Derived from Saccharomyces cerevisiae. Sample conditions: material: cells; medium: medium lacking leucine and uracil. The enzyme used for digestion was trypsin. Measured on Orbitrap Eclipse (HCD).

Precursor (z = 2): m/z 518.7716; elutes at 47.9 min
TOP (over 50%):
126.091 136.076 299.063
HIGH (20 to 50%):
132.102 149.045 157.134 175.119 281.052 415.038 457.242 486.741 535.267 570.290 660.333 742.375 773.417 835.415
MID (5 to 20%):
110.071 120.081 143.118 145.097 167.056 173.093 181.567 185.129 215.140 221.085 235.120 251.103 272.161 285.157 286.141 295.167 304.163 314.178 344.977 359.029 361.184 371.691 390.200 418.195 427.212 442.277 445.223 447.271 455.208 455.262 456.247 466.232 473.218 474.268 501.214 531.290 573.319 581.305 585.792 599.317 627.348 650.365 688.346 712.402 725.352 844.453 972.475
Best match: TANK[Acetyl]K[Acetyl]DYL 0.85; else anything else 0.15
Formula: C46H73N11O16 | Error: +4.8 ppm | Cleavages seen: 5 of 7 | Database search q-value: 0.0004 | Source protein: U3 small nucleolar ribonucleoprotein protein IMP4 (IMP4, P53941) | Neutral mass: 1035.529 Da | Stretches of unproven order: T1-A2, N3-K4
Peak annotations: 132.102 = y1 | 295.167 = y2 | 173.093 = b2 | 457.242 = b4 | 627.348 = b5 | 314.178 = b5^2 | 742.375 = b6 | 371.691 = b6^2 | 725.352 = b6-NH3 | 145.097 = a2 | 455.262 = int NK[Acetyl]K[Acetyl] | 456.247 = int K[Acetyl]K[Acetyl]D | 570.290 = int NK[Acetyl]K[Acetyl]D | 126.091 = imm. K(ac)-NH3 | 136.076 = imm. Y | 143.118 = imm. K(ac)